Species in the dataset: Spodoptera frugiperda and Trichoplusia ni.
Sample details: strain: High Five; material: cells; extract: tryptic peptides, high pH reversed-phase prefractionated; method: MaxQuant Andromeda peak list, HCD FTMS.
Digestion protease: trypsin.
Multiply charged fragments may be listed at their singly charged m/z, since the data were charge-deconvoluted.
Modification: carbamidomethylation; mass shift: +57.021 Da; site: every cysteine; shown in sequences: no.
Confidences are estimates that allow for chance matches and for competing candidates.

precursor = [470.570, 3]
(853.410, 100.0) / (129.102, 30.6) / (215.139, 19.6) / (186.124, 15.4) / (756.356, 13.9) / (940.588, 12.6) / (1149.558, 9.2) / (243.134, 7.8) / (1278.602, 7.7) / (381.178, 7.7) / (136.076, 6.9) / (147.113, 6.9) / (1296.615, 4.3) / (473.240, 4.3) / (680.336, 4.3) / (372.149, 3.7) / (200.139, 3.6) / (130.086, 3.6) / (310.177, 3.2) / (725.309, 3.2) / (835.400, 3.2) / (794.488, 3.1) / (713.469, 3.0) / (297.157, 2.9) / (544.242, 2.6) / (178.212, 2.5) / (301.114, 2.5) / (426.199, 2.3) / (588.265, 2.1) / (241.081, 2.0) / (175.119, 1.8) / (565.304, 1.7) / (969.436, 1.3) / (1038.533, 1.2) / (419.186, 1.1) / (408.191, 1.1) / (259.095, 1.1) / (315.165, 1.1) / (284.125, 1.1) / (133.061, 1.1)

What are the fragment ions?
147.113,y1 +K
310.177,y2 +Y
473.240,y3 +Y
588.265,y4 +D
756.356,y6 +PA
853.410,y7 +P
1038.533,y9 +GK
1296.615,y11 +EE
243.134,b2 +LE
129.102,y1-H2O
130.086,y1-NH3
835.400,y7-H2O
1149.558,y10-H2O
1278.602,y11-H2O
215.139,a2
186.124,int. GK
241.081,int. EE-H2O
259.095,int. EE
284.125,int. PAD
297.157,int. EGK-H2O
315.165,int. EGK
381.178,int. PPAD
544.242,int. PPADY
136.076,Y immonium

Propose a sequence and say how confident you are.
LEEGKPPADYYK
Certainty: 99%

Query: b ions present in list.
b2.